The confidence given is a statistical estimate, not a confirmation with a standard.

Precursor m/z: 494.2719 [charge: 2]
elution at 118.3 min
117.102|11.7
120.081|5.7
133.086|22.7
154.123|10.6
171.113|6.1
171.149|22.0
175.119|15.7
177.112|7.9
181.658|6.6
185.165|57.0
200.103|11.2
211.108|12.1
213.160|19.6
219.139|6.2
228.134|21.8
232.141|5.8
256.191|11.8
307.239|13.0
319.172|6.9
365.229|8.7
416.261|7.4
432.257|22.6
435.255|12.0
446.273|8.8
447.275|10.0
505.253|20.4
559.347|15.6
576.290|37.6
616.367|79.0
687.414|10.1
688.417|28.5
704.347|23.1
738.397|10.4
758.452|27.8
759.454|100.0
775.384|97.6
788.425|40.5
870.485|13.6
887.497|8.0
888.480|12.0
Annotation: y1 (175.119) | a2 (185.165) | b2 (213.160) | y2 (232.141) | y3 (319.172) | y4 (505.253) | y5 (576.290) | y6 (704.347) | b7-18 (738.397) | y7 (775.384)
Sequences that fit:
* VIAQAWSGR - confident
Matched intensity: 34% | Backbone bonds with an ion: 7 of 8 | Protein match: Polymerase/histidinol phosphatase N-terminal domain-containing protein (Rv3856c, P96221) | Taxon: Mycobacterium tuberculosis | Order not shown by the fragments: V1-I2

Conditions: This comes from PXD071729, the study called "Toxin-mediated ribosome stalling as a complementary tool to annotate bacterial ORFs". Organism: Mycobacterium tuberculosis H37Rv. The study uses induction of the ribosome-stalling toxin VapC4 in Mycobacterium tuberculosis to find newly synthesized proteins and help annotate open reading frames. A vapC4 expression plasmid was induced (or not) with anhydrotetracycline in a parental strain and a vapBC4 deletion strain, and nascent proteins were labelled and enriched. The proteins had been digested by trypsin. Acquisition was done on Orbitrap Eclipse.